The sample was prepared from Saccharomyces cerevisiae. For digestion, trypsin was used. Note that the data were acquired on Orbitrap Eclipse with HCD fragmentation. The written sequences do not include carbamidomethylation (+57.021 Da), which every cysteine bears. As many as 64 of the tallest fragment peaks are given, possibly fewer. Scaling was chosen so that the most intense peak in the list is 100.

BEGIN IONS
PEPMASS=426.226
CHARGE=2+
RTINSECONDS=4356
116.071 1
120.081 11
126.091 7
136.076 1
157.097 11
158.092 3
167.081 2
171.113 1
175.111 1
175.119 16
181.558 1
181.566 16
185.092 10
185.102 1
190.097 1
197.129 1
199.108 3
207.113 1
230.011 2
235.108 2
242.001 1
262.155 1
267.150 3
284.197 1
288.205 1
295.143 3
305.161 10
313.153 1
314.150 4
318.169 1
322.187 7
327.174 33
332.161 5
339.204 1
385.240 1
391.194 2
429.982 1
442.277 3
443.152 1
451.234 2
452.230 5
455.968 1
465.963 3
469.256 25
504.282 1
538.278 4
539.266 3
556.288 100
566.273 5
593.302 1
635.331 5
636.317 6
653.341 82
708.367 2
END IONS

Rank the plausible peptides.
{"[Acetyl]-GVPSFFR": "99%"}

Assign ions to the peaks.
mz,ion
175.119,y1
322.187,y2
469.256,y3
556.288,y4
653.341,y5
327.174,y5^2
199.108,b2
158.092,y1-NH3
305.161,y2-NH3
452.230,y3-NH3
538.278,y4-H2O
539.266,y4-NH3
635.331,y5-H2O
636.317,y5-NH3
318.169,y5-H2O^2
171.113,a2
157.097,PS-CO internal
167.081,PS-H2O internal
185.092,PS internal
197.129,VP internal
207.113,SF-CO internal
235.108,SF internal
267.150,FF-CO internal
295.143,FF internal
314.150,PSF-H2O internal
332.161,PSF internal
120.081,immonium F

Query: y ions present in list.
y1, y2, y3, y4 and y5.